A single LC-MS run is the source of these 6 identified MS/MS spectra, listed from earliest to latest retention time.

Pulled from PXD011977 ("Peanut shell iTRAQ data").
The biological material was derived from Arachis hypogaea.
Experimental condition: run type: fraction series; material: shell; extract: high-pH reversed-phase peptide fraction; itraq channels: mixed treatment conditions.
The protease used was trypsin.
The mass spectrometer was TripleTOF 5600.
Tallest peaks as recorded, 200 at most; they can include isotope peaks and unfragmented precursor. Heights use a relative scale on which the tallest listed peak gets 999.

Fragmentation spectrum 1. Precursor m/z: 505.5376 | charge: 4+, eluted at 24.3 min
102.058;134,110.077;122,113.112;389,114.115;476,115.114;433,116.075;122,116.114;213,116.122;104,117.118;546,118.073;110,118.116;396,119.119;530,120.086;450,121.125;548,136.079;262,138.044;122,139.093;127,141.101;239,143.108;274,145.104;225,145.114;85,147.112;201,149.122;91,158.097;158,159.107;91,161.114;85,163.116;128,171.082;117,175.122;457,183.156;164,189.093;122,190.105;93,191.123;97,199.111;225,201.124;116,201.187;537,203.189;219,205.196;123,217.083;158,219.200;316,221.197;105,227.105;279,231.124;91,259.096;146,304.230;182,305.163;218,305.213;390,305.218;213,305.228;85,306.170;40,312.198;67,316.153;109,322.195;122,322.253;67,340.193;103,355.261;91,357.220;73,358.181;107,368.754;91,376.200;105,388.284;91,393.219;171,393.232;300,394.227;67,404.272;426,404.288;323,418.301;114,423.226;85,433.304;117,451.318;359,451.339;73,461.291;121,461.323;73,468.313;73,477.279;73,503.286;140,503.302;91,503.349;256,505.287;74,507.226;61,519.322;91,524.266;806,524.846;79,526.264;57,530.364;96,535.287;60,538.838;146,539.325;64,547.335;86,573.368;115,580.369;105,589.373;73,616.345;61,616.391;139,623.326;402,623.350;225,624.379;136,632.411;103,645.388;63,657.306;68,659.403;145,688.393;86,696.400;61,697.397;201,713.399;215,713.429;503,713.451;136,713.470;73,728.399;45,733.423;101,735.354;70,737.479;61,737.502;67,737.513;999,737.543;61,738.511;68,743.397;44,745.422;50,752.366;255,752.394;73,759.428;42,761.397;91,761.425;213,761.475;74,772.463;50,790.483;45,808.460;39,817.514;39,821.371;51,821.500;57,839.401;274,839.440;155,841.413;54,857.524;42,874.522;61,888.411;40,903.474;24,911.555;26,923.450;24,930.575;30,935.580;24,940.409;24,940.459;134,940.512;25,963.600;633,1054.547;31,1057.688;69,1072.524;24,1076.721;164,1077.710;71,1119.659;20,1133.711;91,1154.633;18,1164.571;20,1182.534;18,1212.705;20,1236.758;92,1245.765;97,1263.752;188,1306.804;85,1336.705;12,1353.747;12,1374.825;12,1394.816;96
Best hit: [iTRAQ8plex]-K[iTRAQ8plex]PELTSEVMAFR selected as M+3
Estimated confidence: confident
Runners-up: n/a
Mods: an iTRAQ 8-plex tag on the N-terminus and an iTRAQ 8-plex tag on K1 | Calculated monoisotopic mass: 2015.1335 Da | Bonds covered: 8 of 11
Annotated peaks: 113.112 (tag reporter), 114.115 (tag reporter), 115.114 (tag reporter), 116.114 (tag reporter), 116.122 (tag reporter), 117.118 (tag reporter), 118.116 (tag reporter), 119.119 (tag reporter), 305.163 (y2-NH3), 376.200 (y3-NH3), 393.219 (y3), 507.226 (y4-NH3), 524.266 (y4), 538.838 (b4++), 580.369 (b5-H2O++), 589.373 (b5++), 623.326 (y5), 624.379 (b6-NH3++), 657.306 (internal PELTSE), 688.393 (b7-H2O++), 697.397 (b7++), 735.354 (y6-NH3), 737.513 (b1), 738.511 (b1 isotope), 752.366 (y6), 839.401 (y7), 940.459 (y8), 963.600 (b3), 1164.571 (y10-H2O)

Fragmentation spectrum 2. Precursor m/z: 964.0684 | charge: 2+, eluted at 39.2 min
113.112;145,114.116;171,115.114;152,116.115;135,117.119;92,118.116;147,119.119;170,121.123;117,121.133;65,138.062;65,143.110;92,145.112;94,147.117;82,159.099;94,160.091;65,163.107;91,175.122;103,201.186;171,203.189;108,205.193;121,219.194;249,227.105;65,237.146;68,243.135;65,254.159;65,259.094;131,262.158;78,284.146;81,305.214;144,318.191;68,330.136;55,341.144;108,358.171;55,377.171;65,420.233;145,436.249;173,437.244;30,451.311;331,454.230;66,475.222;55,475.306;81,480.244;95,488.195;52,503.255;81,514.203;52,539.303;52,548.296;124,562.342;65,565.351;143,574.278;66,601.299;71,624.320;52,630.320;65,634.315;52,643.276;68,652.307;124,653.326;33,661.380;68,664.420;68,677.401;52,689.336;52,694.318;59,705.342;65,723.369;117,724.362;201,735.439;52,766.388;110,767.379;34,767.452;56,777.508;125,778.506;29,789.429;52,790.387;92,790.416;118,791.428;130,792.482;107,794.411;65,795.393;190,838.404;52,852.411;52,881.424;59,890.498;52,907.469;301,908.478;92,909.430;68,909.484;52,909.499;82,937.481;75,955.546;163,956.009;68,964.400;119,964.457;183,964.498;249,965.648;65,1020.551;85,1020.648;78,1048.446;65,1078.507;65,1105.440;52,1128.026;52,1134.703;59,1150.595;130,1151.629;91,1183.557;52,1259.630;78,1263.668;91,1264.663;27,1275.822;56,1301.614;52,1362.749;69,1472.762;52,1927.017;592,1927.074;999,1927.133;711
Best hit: [iTRAQ8plex]-MSEAAILEIVNK[iTRAQ8plex] selected as M+1
Estimated confidence: fairly confident
Runners-up: n/a
Mods: an iTRAQ 8-plex tag on the N-terminus and an iTRAQ 8-plex tag on K12 | Calculated monoisotopic mass: 1925.1117 Da | Bonds covered: 10 of 11
Annotated peaks: 113.112 (tag reporter), 114.116 (tag reporter), 115.114 (tag reporter), 116.115 (tag reporter), 117.119 (tag reporter), 118.116 (tag reporter), 119.119 (tag reporter), 436.249 (b1), 451.311 (y1), 565.351 (y2), 624.320 (a3), 634.315 (b3-H2O), 652.307 (b3), 664.420 (y3), 705.342 (b4-H2O), 723.369 (b4), 777.508 (y4), 778.506 (y4 isotope), 794.411 (b5), 907.469 (b6), 908.478 (b6 isotope), 909.484 (b6 2nd isotope), 1020.551 (b7)

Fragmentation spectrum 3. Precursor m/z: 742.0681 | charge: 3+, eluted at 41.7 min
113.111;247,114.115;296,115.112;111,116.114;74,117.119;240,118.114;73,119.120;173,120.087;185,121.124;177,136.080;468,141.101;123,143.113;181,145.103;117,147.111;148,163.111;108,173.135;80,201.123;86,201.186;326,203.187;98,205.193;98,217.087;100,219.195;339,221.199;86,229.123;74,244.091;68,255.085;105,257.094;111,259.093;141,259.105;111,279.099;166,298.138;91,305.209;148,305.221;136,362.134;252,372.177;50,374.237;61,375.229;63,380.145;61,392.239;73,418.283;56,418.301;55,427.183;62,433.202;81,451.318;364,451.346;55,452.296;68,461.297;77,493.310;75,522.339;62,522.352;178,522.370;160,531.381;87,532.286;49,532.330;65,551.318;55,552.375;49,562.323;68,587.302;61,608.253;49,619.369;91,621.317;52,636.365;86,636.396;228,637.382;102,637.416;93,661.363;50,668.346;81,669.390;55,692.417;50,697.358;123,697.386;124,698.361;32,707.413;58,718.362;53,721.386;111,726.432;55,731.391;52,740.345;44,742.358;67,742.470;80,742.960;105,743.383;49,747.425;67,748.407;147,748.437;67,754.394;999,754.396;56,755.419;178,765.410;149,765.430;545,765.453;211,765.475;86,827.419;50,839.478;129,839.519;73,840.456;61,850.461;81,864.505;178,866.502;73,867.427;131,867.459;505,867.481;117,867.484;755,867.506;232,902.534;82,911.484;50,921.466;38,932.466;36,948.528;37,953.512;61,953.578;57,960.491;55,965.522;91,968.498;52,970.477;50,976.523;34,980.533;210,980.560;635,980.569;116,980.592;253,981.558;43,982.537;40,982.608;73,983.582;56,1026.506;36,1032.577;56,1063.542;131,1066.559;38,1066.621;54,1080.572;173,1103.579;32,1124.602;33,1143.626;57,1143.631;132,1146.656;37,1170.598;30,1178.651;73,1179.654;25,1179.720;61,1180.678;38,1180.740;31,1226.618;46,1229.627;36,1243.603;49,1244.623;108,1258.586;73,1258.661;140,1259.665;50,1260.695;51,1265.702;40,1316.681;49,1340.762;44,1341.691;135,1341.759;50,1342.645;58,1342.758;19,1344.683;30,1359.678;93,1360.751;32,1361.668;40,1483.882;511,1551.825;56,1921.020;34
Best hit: [iTRAQ8plex]-STGFGLIYDTVENAK[iTRAQ8plex] selected as M+1
Estimated confidence: confident
Runners-up: n/a
Mods: an iTRAQ 8-plex tag on the N-terminus and an iTRAQ 8-plex tag on K15 | Calculated monoisotopic mass: 2222.2044 Da | Bonds covered: 12 of 14
Annotated peaks: 113.111 (tag reporter), 114.115 (tag reporter), 115.112 (tag reporter), 116.114 (tag reporter), 117.119 (tag reporter), 118.114 (tag reporter), 119.120 (tag reporter), 305.209 (cleaved tag), 362.134 (internal YDT-H2O), 380.145 (internal YDT), 392.239 (b1), 451.318 (y1), 522.352 (y2), 532.286 (y7-NH3++), 619.369 (y3-NH3), 636.396 (y3), 697.386 (b4), 747.425 (y4-H2O), 748.407 (y4-NH3), 754.396 (b5), 755.419 (y11-NH3++), 765.430 (y4), 864.505 (y5), 867.484 (b6), 948.528 (y6-NH3), 980.569 (b7), 1063.542 (y7-NH3), 1080.572 (y7), 1143.631 (b8), 1226.618 (y8-NH3), 1258.661 (b9), 1259.665 (b9 isotope), 1341.691 (b10-H2O), 1359.678 (b10)

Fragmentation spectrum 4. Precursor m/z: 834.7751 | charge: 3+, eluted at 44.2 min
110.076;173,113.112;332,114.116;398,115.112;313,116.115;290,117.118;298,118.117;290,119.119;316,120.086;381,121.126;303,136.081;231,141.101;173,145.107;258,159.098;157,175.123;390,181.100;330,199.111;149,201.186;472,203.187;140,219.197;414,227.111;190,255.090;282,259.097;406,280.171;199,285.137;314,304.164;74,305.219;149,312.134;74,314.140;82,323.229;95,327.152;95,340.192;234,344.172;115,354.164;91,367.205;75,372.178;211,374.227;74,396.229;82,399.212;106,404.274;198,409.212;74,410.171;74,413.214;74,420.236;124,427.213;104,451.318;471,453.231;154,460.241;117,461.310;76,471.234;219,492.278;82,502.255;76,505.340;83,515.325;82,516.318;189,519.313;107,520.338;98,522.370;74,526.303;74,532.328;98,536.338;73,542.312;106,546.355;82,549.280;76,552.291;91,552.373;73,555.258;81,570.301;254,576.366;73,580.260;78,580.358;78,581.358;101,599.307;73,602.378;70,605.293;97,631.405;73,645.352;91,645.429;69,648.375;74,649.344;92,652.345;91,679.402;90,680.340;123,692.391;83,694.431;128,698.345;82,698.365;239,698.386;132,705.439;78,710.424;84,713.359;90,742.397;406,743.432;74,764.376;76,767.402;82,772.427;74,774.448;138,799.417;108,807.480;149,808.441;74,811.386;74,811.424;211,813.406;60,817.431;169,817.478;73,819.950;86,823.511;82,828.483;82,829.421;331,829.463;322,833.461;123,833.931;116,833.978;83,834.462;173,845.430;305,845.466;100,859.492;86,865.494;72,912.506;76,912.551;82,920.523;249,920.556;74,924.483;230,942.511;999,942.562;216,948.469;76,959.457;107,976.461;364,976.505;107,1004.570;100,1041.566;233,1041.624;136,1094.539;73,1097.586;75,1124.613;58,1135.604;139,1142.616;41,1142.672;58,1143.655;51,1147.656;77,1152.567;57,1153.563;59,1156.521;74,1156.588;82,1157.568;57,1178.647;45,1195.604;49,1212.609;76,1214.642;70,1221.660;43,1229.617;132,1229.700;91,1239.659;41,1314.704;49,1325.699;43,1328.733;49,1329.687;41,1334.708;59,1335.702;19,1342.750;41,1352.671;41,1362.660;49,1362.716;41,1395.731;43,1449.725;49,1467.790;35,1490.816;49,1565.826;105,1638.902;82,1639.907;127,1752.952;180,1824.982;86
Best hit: FHSVVQFMPTVSTVLSPEIVER
Estimated confidence: fairly confident
Runners-up: n/a
Mods: none | Calculated monoisotopic mass: 2501.2988 Da | Mass error: +1.9 ppm | Bonds covered: 13 of 21
Annotated peaks: 113.112 (tag reporter), 114.116 (tag reporter), 115.112 (tag reporter), 116.115 (tag reporter), 117.118 (tag reporter), 118.117 (tag reporter), 119.119 (tag reporter), 227.111 (b4-H2O++), 285.137 (b2), 304.164 (y2), 344.172 (a3), 453.231 (b4-H2O), 471.234 (b4), 516.318 (y4), 552.291 (b5-H2O), 570.301 (b5), 645.352 (y5), 680.340 (b6-H2O), 698.365 (b6), 742.397 (y6), 811.424 (y7-H2O), 817.431 (a7), 845.430 (b7), 942.511 (y8), 948.469 (a8), 959.457 (b8-NH3), 976.461 (b8), 1124.613 (y10-H2O), 1142.616 (y10), 1328.733 (y12)

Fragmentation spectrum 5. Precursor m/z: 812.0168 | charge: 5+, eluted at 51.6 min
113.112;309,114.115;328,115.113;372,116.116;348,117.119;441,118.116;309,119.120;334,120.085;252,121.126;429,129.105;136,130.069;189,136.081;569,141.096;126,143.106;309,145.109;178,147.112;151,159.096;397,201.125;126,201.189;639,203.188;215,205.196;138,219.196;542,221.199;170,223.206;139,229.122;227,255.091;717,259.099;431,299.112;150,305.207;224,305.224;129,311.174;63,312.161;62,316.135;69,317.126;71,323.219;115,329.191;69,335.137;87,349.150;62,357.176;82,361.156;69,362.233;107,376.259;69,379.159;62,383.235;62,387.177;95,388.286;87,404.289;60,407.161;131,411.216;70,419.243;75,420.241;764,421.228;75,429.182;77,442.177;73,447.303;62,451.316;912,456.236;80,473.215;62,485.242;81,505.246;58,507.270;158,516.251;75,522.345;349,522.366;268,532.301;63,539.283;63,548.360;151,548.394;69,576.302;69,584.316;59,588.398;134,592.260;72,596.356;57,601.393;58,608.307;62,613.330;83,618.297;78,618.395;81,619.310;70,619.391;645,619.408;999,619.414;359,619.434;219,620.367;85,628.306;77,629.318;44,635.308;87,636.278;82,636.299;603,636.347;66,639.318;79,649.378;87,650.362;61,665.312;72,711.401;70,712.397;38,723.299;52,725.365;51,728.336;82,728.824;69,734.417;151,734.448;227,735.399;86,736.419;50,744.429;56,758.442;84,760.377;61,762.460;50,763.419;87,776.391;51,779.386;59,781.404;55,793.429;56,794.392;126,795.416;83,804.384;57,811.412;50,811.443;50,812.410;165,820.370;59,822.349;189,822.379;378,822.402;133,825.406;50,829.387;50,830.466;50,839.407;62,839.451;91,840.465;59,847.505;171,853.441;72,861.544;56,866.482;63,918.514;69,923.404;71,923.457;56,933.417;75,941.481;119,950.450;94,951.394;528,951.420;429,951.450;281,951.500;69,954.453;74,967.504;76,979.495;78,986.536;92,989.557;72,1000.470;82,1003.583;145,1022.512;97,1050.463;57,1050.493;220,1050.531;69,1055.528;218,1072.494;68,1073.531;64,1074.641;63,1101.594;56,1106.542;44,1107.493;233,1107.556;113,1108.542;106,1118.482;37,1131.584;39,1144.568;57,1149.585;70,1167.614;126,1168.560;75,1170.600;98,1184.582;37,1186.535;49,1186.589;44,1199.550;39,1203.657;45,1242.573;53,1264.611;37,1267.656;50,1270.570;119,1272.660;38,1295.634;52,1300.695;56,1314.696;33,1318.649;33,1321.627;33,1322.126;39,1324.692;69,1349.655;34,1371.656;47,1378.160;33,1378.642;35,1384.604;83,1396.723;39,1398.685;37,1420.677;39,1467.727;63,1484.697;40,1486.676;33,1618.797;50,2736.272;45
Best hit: [iTRAQ8plex]-N[Deamidated]SEWEVGYNAMTDK[iTRAQ8plex]YENLVEAGVIDPAK[iTRAQ8plex]
Estimated confidence: fairly confident
Runners-up: n/a
Mods: an iTRAQ 8-plex tag on the N-terminus, deamidation on N1, an iTRAQ 8-plex tag on K14 and an iTRAQ 8-plex tag on K28 | Calculated monoisotopic mass: 4055.0602 Da | Mass error: -3.1 ppm | Bonds covered: 14 of 27
Annotated peaks: 113.112 (tag reporter), 114.115 (tag reporter), 115.113 (tag reporter), 116.116 (tag reporter), 117.119 (tag reporter), 118.116 (tag reporter), 119.120 (tag reporter), 317.126 (internal NAM), 349.150 (internal YNA), 357.176 (internal ENL), 420.241 (b1), 451.316 (y1), 507.270 (b2), 522.345 (y2), 601.393 (y3-H2O), 608.307 (a3), 618.297 (b3-H2O), 619.408 (y3), 649.378 (internal TDK[iTRAQ8plex]), 734.448 (y4), 794.392 (a4), 804.384 (b4-H2O), 822.402 (b4), 839.451 (internal K[iTRAQ8plex]YEN), 847.505 (y5), 933.417 (b5-H2O), 951.450 (b5), 1022.512 (a6), 1050.493 (b6), 1074.641 (y8), 1199.550 (b15++), 1270.570 (b8), 1384.604 (b9), 2736.272 (b18-H2O)

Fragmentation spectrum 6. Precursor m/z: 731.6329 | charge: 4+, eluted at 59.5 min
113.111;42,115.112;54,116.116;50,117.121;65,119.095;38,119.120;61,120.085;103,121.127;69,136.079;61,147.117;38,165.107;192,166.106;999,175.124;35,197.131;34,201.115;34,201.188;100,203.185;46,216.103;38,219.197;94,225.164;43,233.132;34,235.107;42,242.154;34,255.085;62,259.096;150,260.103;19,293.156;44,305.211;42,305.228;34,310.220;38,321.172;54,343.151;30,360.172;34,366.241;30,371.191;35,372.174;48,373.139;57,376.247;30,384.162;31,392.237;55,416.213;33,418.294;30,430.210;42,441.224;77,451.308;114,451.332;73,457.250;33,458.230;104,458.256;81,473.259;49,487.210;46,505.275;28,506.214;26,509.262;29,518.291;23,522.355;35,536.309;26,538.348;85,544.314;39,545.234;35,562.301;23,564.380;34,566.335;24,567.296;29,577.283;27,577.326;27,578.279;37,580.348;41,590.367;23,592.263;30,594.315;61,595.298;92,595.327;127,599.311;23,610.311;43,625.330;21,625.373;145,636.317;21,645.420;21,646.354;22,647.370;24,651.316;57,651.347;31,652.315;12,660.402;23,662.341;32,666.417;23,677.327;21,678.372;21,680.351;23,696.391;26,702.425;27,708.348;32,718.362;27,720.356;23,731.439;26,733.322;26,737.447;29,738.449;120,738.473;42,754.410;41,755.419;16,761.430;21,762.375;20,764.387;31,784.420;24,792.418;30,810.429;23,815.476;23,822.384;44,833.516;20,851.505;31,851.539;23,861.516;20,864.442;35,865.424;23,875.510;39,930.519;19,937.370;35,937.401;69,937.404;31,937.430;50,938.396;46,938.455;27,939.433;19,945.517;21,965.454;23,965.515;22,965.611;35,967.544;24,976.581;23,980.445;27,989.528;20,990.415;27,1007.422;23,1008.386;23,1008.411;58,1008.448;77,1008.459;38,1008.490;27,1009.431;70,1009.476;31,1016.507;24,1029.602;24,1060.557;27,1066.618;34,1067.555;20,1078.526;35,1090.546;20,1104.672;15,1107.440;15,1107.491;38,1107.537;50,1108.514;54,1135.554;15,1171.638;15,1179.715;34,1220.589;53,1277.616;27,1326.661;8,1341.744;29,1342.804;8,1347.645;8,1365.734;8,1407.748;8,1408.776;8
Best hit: [iTRAQ8plex]-SGSDGNDAVIGAMTYLTNILSSK[iTRAQ8plex] selected as M+1
Estimated confidence: fairly confident
Runners-up: n/a
Mods: an iTRAQ 8-plex tag on the N-terminus and an iTRAQ 8-plex tag on K23 | Calculated monoisotopic mass: 2921.5266 Da | Bonds covered: 18 of 22
Annotated peaks: 113.111 (tag reporter), 115.112 (tag reporter), 116.116 (tag reporter), 117.121 (tag reporter), 119.120 (tag reporter), 305.211 (cleaved tag), 392.237 (b1), 451.308 (y1), 518.291 (b3-H2O), 538.348 (y2), 590.367 (y8++), 625.373 (y3), 651.316 (b4), 652.315 (b4 isotope), 680.351 (a5), 708.348 (b5), 738.473 (y4), 822.384 (b6), 851.539 (y5), 937.404 (b7), 965.611 (y6), 1008.448 (b8), 1066.618 (y7), 1107.537 (b9), 1179.715 (y8), 1220.589 (b10), 1277.616 (b11), 1342.804 (y9)